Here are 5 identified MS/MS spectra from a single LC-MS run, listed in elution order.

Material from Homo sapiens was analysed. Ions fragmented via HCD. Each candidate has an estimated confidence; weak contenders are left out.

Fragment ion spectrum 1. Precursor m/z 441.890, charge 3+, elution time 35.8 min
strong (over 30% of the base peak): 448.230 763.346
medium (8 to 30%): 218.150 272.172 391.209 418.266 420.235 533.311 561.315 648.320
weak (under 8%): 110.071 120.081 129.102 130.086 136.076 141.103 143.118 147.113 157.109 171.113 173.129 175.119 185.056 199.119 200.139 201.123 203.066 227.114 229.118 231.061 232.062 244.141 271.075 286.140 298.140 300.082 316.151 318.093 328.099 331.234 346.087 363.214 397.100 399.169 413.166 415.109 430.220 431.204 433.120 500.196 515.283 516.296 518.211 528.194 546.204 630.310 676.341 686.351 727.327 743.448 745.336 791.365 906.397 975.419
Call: RSFGLDDDSLAK - 0.99
Monoisotopic mass: 1322.6466 Da | Observed mass: 1322.648 Da
Peak annotations: 120.081: imm F; 129.102: y1-H2O; 130.086: y1-NH3; 143.118: internal-GL-CO; 147.113: y1; 171.113: internal-GL; 185.056: internal-DS-H2O; 200.139: y2-H2O; 201.123: y2-NH3; 203.066: internal-DS; 218.150: y2; 227.114: b2-NH3; 229.118: internal-LD; 231.061: internal-DD; 244.141: b2; 286.140: internal-GLD; 300.082: internal-DDS-H2O; 316.151: y6-NH3^2+; 318.093: internal-DDS; 331.234: y3; 346.087: internal-DDD; 363.214: a3; 391.209: b3; 418.266: y4; 420.235: a4; 430.220: b4-H2O; 431.204: b4-NH3; 433.120: internal-DDDS; 448.230: b4; 515.283: y5-H2O; 561.315: b5; 630.310: y6-H2O; 648.320: y6; 676.341: b6; 745.336: y7-H2O; 763.346: y7; 791.365: b7; 906.397: b8; 975.419: b9-H2O

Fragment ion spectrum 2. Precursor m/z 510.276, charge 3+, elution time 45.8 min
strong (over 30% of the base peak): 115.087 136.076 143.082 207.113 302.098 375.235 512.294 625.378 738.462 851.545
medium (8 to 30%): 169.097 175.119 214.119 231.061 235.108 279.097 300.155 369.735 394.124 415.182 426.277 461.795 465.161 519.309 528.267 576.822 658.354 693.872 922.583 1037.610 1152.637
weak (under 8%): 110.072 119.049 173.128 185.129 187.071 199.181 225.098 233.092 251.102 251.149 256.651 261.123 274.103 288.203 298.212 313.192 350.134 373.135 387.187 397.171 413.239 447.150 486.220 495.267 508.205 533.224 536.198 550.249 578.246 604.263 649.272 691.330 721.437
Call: AAAYDDALLIHSLR - 0.99
Monoisotopic mass: 1527.8045 Da | Observed mass: 1527.806 Da
Peak annotations: 110.072: imm H; 115.087: a2; 136.076: imm Y; 143.082: b2; 175.119: y1; 185.129: internal-AL; 187.071: internal-DA; 207.113: internal-AY-CO; 214.119: b3; 225.098: internal-HS; 231.061: internal-DD; 235.108: internal-AY; 251.102: internal-YD-CO; 251.149: internal-IH; 256.651: y4^2+; 279.097: internal-YD; 288.203: y2; 298.212: internal-ALL; 300.155: internal-DAL; 302.098: internal-DDA; 313.192: y5^2+; 350.134: internal-AYD; 369.735: y6^2+; 375.235: y3; 394.124: internal-YDD; 413.239: internal-DALL; 415.182: internal-DDAL; 426.277: y7^2+; 461.795: y8^2+; 465.161: internal-AYDD; 495.267: y4-NH3; 512.294: y4; 519.309: y9^2+; 576.822: y10^2+; 625.378: y5; 658.354: y11^2+; 693.872: y12^2+; 721.437: y6-NH3; 738.462: y6; 851.545: y7; 922.583: y8; 1037.610: y9; 1152.637: y10

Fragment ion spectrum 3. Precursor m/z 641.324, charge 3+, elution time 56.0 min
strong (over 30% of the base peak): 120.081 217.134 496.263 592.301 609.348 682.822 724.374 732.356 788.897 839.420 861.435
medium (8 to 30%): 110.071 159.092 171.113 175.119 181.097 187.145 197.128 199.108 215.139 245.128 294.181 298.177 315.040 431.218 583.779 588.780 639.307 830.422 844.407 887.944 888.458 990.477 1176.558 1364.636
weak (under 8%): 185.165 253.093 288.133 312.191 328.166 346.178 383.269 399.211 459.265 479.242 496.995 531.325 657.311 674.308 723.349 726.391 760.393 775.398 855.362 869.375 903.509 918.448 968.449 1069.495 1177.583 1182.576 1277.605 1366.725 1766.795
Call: FPTLVSTWEHDLPSHR - 0.99
Monoisotopic mass: 1920.9482 Da | Observed mass: 1920.950 Da
Peak annotations: 110.071: imm H; 120.081: imm F; 159.092: imm W; 171.113: internal-PT-CO; 175.119: y1; 181.097: internal-PT-H2O; 187.145: internal-TL-CO; 197.128: internal-TL-H2O; 199.108: internal-PT; 215.139: internal-TL; 217.134: a2; 245.128: b2; 253.093: internal-HD; 288.133: internal-TW; 294.181: internal-PTL-H2O; 298.177: internal-LPS; 312.191: internal-PTL; 328.166: b3-H2O; 346.178: b3; 399.211: y3; 431.218: y7^2+; 459.265: b4; 479.242: y4-NH3; 496.263: y4; 588.780: y9^2+; 592.301: y15^3+; 609.348: y5; 639.307: y10^2+; 657.311: b11^2+; 674.308: y11-NH3^2+; 682.822: y11^2+; 723.349: y12-H2O^2+; 724.374: y6; 732.356: y12^2+; 788.897: y13^2+; 830.422: y14-H2O^2+; 839.420: y14^2+; 844.407: y7-NH3; 861.435: y7; 887.944: y15^2+; 990.477: y8; 1176.558: y9; 1277.605: y10; 1364.636: y11

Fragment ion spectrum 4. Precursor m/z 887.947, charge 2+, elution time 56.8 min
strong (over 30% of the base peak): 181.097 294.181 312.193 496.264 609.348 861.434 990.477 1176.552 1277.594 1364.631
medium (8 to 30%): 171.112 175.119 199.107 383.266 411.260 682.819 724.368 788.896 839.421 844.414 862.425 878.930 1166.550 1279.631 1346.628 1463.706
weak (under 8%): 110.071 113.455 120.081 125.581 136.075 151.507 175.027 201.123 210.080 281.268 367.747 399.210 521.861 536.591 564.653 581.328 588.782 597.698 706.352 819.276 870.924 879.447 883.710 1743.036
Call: PTLVSTWEHDLPSHR - 0.99
Monoisotopic mass: 1773.8798 Da | Observed mass: 1773.879 Da
Peak annotations: 110.071: imm H; 171.112: a2; 175.119: y1; 181.097: b2-H2O; 199.107: b2; 294.181: b3-H2O; 312.193: b3; 383.266: a4; 399.210: y3; 411.260: b4; 496.264: y4; 581.328: b6-H2O; 588.782: y9^2+; 609.348: y5; 682.819: y11^2+; 724.368: y6; 788.896: y13^2+; 839.421: y14^2+; 844.414: y7-NH3; 861.434: y7; 878.930: parent-H2O^2+; 879.447: parent-NH3^2+; 990.477: y8; 1166.550: b10; 1176.552: y9; 1277.594: y10; 1279.631: b11; 1346.628: y11-H2O; 1364.631: y11; 1463.706: b13

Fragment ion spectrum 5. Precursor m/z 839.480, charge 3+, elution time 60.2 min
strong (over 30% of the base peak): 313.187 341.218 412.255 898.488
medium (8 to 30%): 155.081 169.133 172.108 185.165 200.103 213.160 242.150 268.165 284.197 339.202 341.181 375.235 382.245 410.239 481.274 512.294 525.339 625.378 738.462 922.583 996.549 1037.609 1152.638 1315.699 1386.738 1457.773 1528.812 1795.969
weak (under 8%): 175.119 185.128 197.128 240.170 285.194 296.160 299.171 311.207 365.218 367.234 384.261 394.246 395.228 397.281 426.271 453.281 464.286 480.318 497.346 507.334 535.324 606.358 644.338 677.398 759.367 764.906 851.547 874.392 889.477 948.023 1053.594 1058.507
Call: VIQALPVPGLAAAYDDALLIHSLR - 0.99
Monoisotopic mass: 2515.4162 Da | Observed mass: 2515.418 Da
Peak annotations: 155.081: internal-PG; 169.133: internal-PV-CO; 172.108: internal-QA-CO; 175.119: y1; 185.128: internal-AL; 185.165: a2; 197.128: internal-PV; 200.103: internal-QA; 213.160: b2; 242.150: internal-IQ; 268.165: internal-PGL; 313.187: internal-IQA; 339.202: internal-PGLA; 341.218: b3; 367.234: internal-VPGL; 375.235: y3; 384.261: a4; 394.246: b4-H2O; 395.228: b4-NH3; 410.239: internal-QALP; 412.255: b4; 426.271: internal-IQAL; 453.281: y8-NH3^2+; 464.286: internal-PVPGL; 481.274: internal-PGLAAA; 497.346: a5; 507.334: b5-H2O; 512.294: y4; 525.339: b5; 535.324: internal-PVPGLA; 625.378: y5; 738.462: y6; 764.906: y14^2+; 851.547: y7; 889.477: y17-H2O^2+; 898.488: y17^2+; 922.583: y8; 948.023: y18^2+; 996.549: y19^2+; 1037.609: y9; 1152.638: y10; 1315.699: y11; 1386.738: y12; 1457.773: y13; 1528.812: y14; 1795.969: y17